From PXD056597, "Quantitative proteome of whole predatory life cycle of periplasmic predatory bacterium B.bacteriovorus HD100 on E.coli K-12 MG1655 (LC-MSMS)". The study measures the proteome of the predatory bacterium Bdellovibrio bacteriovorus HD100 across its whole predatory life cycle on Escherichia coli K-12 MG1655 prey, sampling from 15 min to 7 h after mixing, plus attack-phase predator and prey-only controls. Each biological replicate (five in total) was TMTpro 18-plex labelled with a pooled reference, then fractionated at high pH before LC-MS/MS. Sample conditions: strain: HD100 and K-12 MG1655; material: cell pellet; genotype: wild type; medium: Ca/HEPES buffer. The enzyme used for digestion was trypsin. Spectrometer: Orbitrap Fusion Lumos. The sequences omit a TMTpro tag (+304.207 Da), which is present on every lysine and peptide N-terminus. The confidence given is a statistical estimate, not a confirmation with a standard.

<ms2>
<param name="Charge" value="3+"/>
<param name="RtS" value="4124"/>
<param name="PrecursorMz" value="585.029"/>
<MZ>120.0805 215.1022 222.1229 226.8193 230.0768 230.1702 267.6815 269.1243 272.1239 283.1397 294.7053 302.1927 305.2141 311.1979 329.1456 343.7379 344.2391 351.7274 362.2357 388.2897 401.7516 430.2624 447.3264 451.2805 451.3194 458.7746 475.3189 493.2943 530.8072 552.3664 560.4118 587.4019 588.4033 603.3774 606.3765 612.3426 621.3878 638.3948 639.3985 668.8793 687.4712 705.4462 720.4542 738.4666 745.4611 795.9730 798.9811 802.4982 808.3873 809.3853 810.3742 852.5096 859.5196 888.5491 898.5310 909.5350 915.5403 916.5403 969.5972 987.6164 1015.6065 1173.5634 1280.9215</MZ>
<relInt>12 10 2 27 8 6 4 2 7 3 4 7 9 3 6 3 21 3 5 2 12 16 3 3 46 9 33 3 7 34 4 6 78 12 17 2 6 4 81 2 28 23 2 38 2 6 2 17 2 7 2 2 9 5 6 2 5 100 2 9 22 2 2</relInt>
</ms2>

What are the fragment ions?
{"451.32": "y1", "552.37": "y2", "639.40": "y3", "738.47": "y4", "362.24": "b1", "475.32": "b2", "588.40": "b3", "687.47": "b4", "802.50": "b5", "859.52": "b6", "916.54": "b7", "1015.61": "b8", "267.68": "y2-H2O++", "621.39": "y3-H2O", "311.20": "y3-H2O++", "720.45": "y4-H2O", "898.53": "b7-H2O", "447.33": "a2", "560.41": "a3", "888.55": "a7", "987.62": "a8", "215.10": "int. VD", "230.08": "int. DGG", "272.12": "int. VDG", "329.15": "int. VDGG", "305.21": "whole tag"}

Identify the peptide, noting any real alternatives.
GLIVDGGVVSTK
How sure: 99%

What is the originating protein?
Aerobactin siderophore biosynthesis protein iucA (iucA, Q6MMQ0), residues 247 to 258.

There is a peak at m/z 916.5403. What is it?
m/z 916.5403 is assigned as b7, that is, the first 7 residues (GLIVDGG), charge 1+.